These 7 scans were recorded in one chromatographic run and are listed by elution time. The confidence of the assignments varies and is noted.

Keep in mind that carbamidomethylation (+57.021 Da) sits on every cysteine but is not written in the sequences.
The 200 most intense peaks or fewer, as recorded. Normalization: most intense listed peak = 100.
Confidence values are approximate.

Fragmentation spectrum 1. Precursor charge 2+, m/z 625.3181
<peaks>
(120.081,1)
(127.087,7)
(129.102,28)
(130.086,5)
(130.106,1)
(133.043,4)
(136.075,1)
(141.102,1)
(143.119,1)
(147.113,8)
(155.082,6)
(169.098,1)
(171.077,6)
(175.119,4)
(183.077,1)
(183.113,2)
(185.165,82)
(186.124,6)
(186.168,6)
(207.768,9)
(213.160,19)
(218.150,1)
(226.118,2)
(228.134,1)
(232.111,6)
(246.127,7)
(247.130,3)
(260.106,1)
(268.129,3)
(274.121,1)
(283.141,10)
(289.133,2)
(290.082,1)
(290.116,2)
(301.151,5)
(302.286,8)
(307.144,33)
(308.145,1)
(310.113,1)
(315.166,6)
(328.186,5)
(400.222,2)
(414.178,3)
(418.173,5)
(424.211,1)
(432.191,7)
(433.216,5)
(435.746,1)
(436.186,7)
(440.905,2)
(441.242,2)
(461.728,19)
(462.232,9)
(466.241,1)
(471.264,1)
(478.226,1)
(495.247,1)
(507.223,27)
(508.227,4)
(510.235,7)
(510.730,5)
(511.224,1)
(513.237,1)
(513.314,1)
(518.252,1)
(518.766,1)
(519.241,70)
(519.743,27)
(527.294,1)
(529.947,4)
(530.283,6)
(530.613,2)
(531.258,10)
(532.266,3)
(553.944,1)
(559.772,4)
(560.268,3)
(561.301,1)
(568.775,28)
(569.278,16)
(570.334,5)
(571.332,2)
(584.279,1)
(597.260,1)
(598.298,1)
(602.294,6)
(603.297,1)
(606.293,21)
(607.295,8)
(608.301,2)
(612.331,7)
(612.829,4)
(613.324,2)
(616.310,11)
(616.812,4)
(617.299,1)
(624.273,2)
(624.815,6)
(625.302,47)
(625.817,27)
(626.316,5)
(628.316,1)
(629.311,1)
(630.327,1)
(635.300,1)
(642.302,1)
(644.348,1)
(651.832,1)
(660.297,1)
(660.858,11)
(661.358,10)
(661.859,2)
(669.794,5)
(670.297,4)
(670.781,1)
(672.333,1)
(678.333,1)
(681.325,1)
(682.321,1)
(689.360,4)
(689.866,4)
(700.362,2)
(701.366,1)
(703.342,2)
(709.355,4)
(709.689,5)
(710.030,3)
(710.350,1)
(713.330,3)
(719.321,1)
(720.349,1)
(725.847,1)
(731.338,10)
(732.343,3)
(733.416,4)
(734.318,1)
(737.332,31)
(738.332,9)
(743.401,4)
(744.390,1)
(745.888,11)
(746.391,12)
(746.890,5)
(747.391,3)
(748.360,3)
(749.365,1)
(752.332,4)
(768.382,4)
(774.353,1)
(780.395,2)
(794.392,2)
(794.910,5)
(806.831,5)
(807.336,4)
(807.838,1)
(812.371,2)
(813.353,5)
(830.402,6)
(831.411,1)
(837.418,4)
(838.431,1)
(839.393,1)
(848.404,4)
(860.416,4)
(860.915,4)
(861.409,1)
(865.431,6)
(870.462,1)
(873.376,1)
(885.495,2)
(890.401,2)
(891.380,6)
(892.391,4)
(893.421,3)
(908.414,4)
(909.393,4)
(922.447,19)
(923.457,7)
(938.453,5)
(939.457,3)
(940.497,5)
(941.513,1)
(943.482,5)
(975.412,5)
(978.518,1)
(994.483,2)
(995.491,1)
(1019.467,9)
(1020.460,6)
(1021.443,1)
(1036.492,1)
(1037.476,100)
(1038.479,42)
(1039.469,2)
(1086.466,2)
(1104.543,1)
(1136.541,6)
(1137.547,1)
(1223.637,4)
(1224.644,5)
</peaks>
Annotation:
y1 +K: 147.113
y2 +C: 307.144
y3 +E: 436.186
y4 +A: 507.223
y5 +V: 606.293
y6 +M: 737.332
y7 +K: 865.431
y7^2: 433.216
y8 +G: 922.447
y8^2: 461.728
y9 +N[+0.9840]: 1037.476
y9^2: 519.241
y10 +V: 1136.541
y10^2: 568.775
b2 +LV: 213.160
b3 +N[+0.9840]: 328.186
b6 +GKM: 644.348
b9 +VAE: 943.482
y1-H2O: 129.102
y1-NH3: 130.086
y2-H2O: 289.133
y2-NH3: 290.116
y3-H2O: 418.173
y6-H2O: 719.321
y7-NH3: 848.404
y7-H2O^2: 424.211
y9-H2O: 1019.467
y9-H2O^2: 510.235
y10-H2O^2: 559.772
a2: 185.165
p-H2O^2: 616.310
internal GK: 186.124
internal EC: 290.082
internal N[+0.9840]GK: 301.151
internal N[+0.9840]GKM: 432.191
immonium C(cam): 133.043
y1-H2O isotope: 130.106
a2 isotope: 186.168
y2 isotope: 308.145
y8^2 isotope: 462.232
y4 isotope: 508.227
y9^2 isotope: 519.743
y10-H2O^2 isotope: 560.268
y10^2 isotope: 569.278
y5 isotope: 607.295
y5 2nd isotope: 608.301
p-H2O^2 isotope: 616.812
y6 isotope: 738.332
y8 isotope: 923.457
y9 isotope: 1038.479
y10 isotope: 1137.547
Peptide: LVN[+0.9840]GKMVAECK (prob. 0.99)
Precursor error: +0.8 ppm
Intensity explained: 58%
Backbone bonds with an ion: 10 of 10
Protein match: Myelin P2 protein (PMP2, P02689)
Organism: Homo sapiens
Order not fixed by the main ion series: none

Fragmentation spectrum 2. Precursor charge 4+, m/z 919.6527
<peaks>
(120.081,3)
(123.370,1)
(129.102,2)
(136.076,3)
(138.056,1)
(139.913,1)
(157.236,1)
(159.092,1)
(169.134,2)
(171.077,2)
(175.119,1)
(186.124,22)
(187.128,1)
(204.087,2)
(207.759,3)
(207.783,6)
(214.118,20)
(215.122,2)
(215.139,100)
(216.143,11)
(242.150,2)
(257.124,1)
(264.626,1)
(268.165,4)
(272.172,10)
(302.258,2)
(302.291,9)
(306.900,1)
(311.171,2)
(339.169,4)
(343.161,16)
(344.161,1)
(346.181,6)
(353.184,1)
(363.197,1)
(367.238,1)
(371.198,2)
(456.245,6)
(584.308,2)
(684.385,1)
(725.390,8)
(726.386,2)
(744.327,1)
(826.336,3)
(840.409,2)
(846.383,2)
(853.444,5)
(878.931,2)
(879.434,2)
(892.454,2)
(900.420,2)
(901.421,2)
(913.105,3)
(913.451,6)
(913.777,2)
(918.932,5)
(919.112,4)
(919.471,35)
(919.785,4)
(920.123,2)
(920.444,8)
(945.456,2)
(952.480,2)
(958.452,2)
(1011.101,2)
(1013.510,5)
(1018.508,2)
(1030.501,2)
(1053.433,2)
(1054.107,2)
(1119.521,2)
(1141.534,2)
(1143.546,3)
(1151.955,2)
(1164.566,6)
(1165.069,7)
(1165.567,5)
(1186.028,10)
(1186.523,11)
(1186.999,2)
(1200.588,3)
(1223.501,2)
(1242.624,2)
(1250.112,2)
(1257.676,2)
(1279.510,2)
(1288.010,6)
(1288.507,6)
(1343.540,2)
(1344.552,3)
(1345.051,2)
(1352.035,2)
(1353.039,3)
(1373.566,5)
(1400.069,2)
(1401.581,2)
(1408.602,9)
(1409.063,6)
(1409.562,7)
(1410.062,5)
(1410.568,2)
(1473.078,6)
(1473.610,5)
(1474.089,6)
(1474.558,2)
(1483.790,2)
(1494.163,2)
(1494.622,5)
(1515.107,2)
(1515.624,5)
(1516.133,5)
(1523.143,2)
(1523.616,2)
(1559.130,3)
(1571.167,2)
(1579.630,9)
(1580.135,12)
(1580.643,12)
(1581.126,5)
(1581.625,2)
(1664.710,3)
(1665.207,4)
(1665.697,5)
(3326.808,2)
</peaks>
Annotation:
y2 +PV: 215.139
y3 +M: 346.181
y25^2: 1409.063
b2 +NV: 214.118
b3 +E: 343.161
b4 +L: 456.245
b5 +Q: 584.308
b6 +C: 744.327
b12: 1344.552
b26^2: 1515.107
b27^2 +E: 1579.630
b27^3: 1053.433
b29^2 +VA: 1664.710
y25-H2O^2: 1400.069
b27-NH3^2: 1571.167
a2: 186.124
internal LQ: 242.150
immonium F: 120.081
immonium Y: 136.076
a2 isotope: 187.128
b2 isotope: 215.122
y2 isotope: 216.143
b3 isotope: 344.161
y25^2 isotope: 1409.562
y25^2 2nd isotope: 1410.062
y25^2 3rd isotope: 1410.568
b27^2 isotope: 1580.135
b27^2 2nd isotope: 1580.643
b29^2 isotope: 1665.207
b29^2 2nd isotope: 1665.697
Peptide: NVELQCLDADDAKATFDEEEGRDEYDEVAMPV isolated at M+2 (prob. 0.90)
Intensity explained: 44%
Backbone bonds with an ion: 11 of 31
Protein match: Band 3 anion transport protein (SLC4A1, P02730)
Organism: Homo sapiens
Order not fixed by the main ion series: N1-V2, D8-A12, K13-D26, V28-A29, P31-V32

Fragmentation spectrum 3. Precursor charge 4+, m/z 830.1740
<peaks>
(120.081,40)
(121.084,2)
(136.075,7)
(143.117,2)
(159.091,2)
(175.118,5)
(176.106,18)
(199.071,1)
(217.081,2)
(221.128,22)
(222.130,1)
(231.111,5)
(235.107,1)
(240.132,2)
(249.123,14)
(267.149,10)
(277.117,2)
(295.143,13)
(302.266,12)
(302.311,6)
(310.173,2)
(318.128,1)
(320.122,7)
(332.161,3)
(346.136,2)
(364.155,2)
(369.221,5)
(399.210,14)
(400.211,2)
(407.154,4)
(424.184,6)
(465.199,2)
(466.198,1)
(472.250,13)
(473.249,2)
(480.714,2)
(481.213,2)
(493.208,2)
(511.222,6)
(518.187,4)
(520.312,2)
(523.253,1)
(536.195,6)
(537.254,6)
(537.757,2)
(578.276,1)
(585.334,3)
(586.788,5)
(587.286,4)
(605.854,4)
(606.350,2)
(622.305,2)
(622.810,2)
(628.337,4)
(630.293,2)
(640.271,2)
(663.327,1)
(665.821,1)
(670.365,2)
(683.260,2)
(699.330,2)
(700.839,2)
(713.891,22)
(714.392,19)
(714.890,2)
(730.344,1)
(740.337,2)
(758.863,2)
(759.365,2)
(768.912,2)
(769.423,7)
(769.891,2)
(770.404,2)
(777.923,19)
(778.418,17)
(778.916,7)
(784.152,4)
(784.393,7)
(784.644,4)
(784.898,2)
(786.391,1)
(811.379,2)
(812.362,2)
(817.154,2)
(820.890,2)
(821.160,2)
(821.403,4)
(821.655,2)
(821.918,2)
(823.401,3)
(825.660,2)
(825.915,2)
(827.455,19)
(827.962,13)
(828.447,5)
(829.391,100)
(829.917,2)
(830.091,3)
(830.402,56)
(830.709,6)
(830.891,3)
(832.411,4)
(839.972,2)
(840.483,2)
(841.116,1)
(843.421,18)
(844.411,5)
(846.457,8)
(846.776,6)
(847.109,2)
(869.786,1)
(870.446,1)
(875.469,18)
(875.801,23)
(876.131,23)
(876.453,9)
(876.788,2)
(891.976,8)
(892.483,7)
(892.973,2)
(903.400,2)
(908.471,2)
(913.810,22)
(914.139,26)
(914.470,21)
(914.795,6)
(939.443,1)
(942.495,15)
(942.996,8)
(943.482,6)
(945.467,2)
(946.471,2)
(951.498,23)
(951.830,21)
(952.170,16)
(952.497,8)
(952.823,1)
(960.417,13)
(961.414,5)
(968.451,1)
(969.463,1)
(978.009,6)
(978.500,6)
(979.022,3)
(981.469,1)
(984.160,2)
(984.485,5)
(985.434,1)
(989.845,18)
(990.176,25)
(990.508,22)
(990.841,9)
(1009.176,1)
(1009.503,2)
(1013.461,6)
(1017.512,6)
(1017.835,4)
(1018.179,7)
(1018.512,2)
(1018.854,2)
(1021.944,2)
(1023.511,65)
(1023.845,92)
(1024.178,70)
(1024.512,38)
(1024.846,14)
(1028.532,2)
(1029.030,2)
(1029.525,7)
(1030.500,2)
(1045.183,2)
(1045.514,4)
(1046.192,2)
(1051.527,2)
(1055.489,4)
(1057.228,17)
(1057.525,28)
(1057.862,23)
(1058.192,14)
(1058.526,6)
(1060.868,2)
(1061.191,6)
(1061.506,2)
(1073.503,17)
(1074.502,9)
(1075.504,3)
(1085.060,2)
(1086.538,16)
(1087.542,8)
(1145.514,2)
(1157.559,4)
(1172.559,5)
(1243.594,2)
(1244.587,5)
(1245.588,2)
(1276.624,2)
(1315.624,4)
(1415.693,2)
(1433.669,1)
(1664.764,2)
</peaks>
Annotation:
y1 +R: 175.118
y3 +PP: 369.221
y10^2: 605.854
y11^2 +E: 670.365
y12^2 +S: 713.891
y13^2 +Q: 777.923
y14^2 +V: 827.455
y15^2 +E: 891.976
y16^2 +T: 942.495
y17^2 +A: 978.009
y18^2 +T: 1028.532
y22^3: 846.457
y23^3 +S: 875.469
y24^3 +D: 913.810
y25^3 +L: 951.498
y26^3 +D: 989.845
y27^3 +T: 1023.511
y28^3 +T: 1057.228
b2 +FT: 249.123
b4 +TD: 465.199
b5 +L: 578.276
b13: 1433.669
y13-H2O^2: 768.912
y13-NH3^2: 769.423
b2-H2O: 231.111
b3-H2O: 332.161
b11-H2O: 1243.594
b11-NH3: 1244.587
b11-H2O^2: 622.305
b13-H2O: 1415.693
b14-H2O^2: 758.863
b14-NH3^2: 759.365
b15-H2O^2: 823.401
a2: 221.128
p-NH3^4: 825.660
internal TD-H2O: 199.071
internal TD: 217.081
internal TTD: 318.128
immonium F: 120.081
immonium W: 159.091
immonium F isotope: 121.084
a2 isotope: 222.130
b4 isotope: 466.198
y10^2 isotope: 606.350
b11-H2O^2 isotope: 622.810
y12^2 isotope: 714.392
y12^2 2nd isotope: 714.890
y13^2 isotope: 778.418
y13^2 2nd isotope: 778.916
p-NH3^4 isotope: 825.915
y14^2 isotope: 827.962
y23^3 isotope: 875.801
y23^3 2nd isotope: 876.131
y15^2 isotope: 892.483
y24^3 isotope: 914.139
y24^3 2nd isotope: 914.470
y16^2 isotope: 942.996
y25^3 isotope: 951.830
y25^3 2nd isotope: 952.170
y25^3 3rd isotope: 952.497
y26^3 isotope: 990.176
y26^3 2nd isotope: 990.508
y26^3 3rd isotope: 990.841
y27^3 isotope: 1023.845
y27^3 2nd isotope: 1024.178
y27^3 3rd isotope: 1024.512
y18^2 isotope: 1029.030
b11-NH3 isotope: 1245.588
Peptide: FTTDLDSPRDLTATEVQSETALLTWRPPR isolated at M+1 (prob. 0.80); FTTDLDSPR[+0.9840]DLTATEVQSETALLTWRPPR (prob. 0.05)
The extra dalton could be deamidation or an isotope peak.
Protein match: Tenascin (TNC, P24821)
Organism: Homo sapiens

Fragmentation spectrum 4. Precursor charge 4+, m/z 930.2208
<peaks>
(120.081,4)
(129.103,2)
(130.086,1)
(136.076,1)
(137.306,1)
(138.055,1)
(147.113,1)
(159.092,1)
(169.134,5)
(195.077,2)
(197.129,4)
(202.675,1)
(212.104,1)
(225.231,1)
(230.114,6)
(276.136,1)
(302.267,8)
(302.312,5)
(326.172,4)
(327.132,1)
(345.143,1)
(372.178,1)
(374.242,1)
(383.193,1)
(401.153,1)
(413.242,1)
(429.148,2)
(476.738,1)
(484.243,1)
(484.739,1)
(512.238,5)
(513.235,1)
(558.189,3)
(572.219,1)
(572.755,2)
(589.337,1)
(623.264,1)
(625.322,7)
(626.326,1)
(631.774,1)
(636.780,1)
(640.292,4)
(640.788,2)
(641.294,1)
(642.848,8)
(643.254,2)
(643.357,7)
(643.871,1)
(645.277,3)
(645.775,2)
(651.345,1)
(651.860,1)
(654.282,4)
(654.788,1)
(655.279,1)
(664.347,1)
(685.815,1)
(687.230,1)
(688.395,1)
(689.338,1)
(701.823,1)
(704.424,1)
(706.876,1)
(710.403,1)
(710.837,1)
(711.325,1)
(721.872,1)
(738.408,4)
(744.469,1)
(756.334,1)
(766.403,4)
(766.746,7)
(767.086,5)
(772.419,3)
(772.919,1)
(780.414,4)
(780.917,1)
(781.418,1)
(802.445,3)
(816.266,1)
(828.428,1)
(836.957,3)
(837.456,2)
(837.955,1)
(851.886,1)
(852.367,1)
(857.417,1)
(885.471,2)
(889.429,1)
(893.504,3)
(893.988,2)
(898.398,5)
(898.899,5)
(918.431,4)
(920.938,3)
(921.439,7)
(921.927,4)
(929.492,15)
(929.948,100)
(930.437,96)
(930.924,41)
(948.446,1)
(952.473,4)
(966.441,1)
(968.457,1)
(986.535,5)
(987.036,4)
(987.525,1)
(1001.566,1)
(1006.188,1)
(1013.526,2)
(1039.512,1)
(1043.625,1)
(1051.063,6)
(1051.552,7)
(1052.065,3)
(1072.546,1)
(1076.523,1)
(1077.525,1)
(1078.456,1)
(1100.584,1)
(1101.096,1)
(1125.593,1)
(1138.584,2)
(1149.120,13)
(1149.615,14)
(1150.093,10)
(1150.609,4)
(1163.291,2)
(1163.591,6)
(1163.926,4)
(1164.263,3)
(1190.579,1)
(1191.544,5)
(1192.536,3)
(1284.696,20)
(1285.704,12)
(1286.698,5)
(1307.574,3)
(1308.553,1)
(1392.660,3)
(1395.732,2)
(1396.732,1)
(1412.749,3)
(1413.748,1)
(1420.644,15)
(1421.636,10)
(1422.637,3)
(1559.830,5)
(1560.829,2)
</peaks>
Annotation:
y1 +K: 147.113
y3 +QV: 374.242
y6 +KEL: 744.469
y8 +AW: 1001.566
y11 +PGE: 1284.696
y11^2: 642.848
y12 +Q: 1412.749
y12^2: 706.876
y13 +F: 1559.830
y13^2: 780.414
y14^2 +L: 836.957
y15^2 +L: 893.504
y17^2 +GE: 986.535
y18^2 +E: 1051.063
y19^2 +V: 1100.584
y20^2 +P: 1149.120
y20^3: 766.403
b2 +TQ: 230.114
b3 +D: 345.143
b11^2: 572.755
b12 +Y: 1307.574
b12^2: 654.282
b13 +I: 1420.644
b13^2: 710.837
b18^2: 966.441
y1-H2O: 129.103
y1-NH3: 130.086
y12-NH3: 1395.732
b2-H2O: 212.104
b3-H2O: 327.132
b12-H2O^2: 645.277
b13-H2O^2: 701.823
a13: 1392.660
internal PV-CO: 169.134
internal PV: 197.129
internal FQ: 276.136
internal PVE: 326.172
internal PVEG: 383.193
internal GELL: 413.242
internal PVEGE: 512.238
internal PVEGEL: 625.322
immonium F: 120.081
immonium Y: 136.076
immonium W: 159.092
internal PVEGEL isotope: 626.326
b12-H2O^2 isotope: 645.775
b12^2 isotope: 654.788
y13^2 isotope: 780.917
y13^2 2nd isotope: 781.418
y14^2 isotope: 837.456
y14^2 2nd isotope: 837.955
y17^2 isotope: 987.036
y20^2 isotope: 1149.615
y11 isotope: 1285.704
y11 2nd isotope: 1286.698
y12-NH3 isotope: 1396.732
y12 isotope: 1413.748
b13 isotope: 1421.636
b13 2nd isotope: 1422.637
y13 isotope: 1560.829
Peptide: TQDGTAQGNRDYIPVEGELLFQPGEAWKELQVK isolated at M+1 (prob. 0.99)
Intensity explained: 33%
Backbone bonds with an ion: 17 of 32
Protein match: Integrin beta-4 (ITGB4, P16144)
Organism: Homo sapiens
Order not fixed by the main ion series: T1-Q2, G4-D11, G17-E18, P23-E25, A26-W27, K28-L30, Q31-V32

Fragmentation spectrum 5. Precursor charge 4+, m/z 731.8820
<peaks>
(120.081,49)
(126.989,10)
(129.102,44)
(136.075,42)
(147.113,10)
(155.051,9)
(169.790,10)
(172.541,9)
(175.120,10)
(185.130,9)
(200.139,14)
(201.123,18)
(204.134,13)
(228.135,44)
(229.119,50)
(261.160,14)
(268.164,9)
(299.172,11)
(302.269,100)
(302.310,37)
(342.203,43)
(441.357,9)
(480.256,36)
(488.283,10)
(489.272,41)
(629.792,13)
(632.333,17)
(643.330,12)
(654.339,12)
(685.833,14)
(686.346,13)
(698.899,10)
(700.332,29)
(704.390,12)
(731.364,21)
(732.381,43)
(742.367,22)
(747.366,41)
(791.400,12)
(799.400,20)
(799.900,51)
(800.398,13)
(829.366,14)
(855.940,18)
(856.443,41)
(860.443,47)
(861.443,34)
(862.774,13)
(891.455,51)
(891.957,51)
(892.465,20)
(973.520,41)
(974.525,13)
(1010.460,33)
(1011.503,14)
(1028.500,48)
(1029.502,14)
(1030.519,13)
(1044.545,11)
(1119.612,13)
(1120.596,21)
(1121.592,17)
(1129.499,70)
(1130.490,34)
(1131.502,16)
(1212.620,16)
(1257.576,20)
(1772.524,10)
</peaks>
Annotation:
y1 +R: 175.120
y4 +FGT: 480.256
y5 +Y: 643.330
y6 +G: 700.332
y7 +E: 829.366
y10 +GNE: 1129.499
y11 +K: 1257.576
y12^2 +I: 685.833
y13^2 +I: 742.367
y14^2 +N: 799.400
y15^2 +L: 855.940
y16^2 +A: 891.455
y17^3 +I: 632.333
b3 +IGP: 268.164
b11: 1028.500
b13 +IA: 1212.620
b6-H2O: 489.272
internal ALN: 299.172
immonium F: 120.081
immonium Y: 136.075
y14^2 isotope: 799.900
y14^2 2nd isotope: 800.398
y15^2 isotope: 856.443
y16^2 isotope: 891.957
y16^2 2nd isotope: 892.465
b11 isotope: 1029.502
Peptide: IGPAPAFTGDTIALNIIKGNEEGYFGTR isolated at M+2 (prob. 0.90)
Intensity explained: 44%
Backbone bonds with an ion: 14 of 27
Protein match: Fibulin-2 (FBLN2, P98095)
Organism: Homo sapiens
Order not fixed by the main ion series: I1-P3, A4-T11, G19-E21, F25-T27

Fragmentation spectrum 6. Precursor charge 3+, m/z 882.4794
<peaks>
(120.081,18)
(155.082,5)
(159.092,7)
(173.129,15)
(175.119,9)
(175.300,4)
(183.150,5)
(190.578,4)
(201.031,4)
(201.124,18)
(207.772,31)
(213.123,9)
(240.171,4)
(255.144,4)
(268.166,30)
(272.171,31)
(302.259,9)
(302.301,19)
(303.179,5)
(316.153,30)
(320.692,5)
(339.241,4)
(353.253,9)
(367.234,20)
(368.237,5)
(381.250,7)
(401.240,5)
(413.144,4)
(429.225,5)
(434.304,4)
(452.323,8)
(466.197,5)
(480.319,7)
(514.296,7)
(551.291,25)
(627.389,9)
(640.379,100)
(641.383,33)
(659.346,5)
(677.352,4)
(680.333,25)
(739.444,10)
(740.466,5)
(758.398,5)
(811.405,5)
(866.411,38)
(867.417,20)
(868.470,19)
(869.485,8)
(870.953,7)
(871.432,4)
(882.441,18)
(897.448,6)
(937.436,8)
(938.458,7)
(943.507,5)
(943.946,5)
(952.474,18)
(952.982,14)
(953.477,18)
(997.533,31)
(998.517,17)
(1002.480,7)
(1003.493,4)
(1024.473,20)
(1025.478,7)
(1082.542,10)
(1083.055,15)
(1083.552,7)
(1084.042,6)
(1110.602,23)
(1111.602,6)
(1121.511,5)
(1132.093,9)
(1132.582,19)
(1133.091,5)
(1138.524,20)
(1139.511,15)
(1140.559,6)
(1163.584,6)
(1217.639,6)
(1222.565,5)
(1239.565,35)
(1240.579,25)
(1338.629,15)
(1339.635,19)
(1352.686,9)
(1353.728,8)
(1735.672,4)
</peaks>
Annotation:
y1 +R: 175.119
y2 +P: 272.171
y6: 640.379
y6^2: 320.692
y7 +V: 739.444
y9 +EE: 997.533
y10 +L: 1110.602
y15^2: 870.953
y16^2 +Y: 952.474
y18^2 +FL: 1082.542
y19^2 +V: 1132.093
b3 +LPG: 268.166
b4 +L: 381.250
b5 +V: 480.319
b6 +F: 627.389
b7 +L: 740.466
y2-NH3: 255.144
b13-H2O^2: 758.398
a2: 183.150
a3: 240.171
a4: 353.253
a5: 452.323
internal PGLV: 367.234
immonium F: 120.081
internal PGLV isotope: 368.237
y6 isotope: 641.383
y16^2 isotope: 952.982
y16^2 2nd isotope: 953.477
y10 isotope: 1111.602
Peptide: LPGLVFLYMEKNQLEEVPSALPR isolated at M+2 (prob. 0.80); LPGLVFLYMEKN[+0.9840]QLEEVPSALPR isolated at M+1 (prob. 0.15)
The extra dalton could be deamidation or an isotope peak.
Protein match: Prolargin (PRELP, P51888)
Organism: Homo sapiens

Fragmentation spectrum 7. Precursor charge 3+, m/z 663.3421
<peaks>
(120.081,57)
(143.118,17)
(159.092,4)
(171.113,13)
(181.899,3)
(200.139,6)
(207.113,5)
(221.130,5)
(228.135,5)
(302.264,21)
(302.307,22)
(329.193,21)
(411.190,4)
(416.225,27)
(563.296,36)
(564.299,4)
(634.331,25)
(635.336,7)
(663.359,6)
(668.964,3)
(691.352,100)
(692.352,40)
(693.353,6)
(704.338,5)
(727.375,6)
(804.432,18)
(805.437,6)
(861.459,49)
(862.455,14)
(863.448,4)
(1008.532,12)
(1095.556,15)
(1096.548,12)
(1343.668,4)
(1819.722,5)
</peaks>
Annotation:
y3 +GPR: 329.193
y4 +S: 416.225
y5 +F: 563.296
y6 +A: 634.331
y7 +G: 691.352
y8 +L: 804.432
y9 +G: 861.459
y10 +F: 1008.532
y11 +S: 1095.556
y13 +TF: 1343.668
b2 +VA: 171.113
b7-H2O: 727.375
a2: 143.118
internal GLG: 228.135
immonium F: 120.081
immonium W: 159.092
y5 isotope: 564.299
y6 isotope: 635.336
y7 isotope: 692.352
y7 2nd isotope: 693.353
y8 isotope: 805.437
y9 isotope: 862.455
Peptide: VASSLWTFSFGLGAFSGPR isolated at M+1 (prob. 0.99)
Intensity explained: 83%
Backbone bonds with an ion: 11 of 18
Protein match: Amine oxidase [copper-containing] 3 (AOC3, Q16853)
Organism: Homo sapiens
Order not fixed by the main ion series: V1-A2, S3-W6, T7-F8, G17-R19

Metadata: The sample under study is from Homo sapiens. Sural nerve biopsies from patients with chronic inflammatory demyelinating polyneuropathy (CIDP) were profiled for complement involvement using label-free proteomics. CIDP nerves were compared with non-diseased control nerves. Conditions of this sample: material: sural nerve. Proteins were proteolysed with trypsin. Fragmentation was carried out by HCD, with Q Exactive HF as the instrument.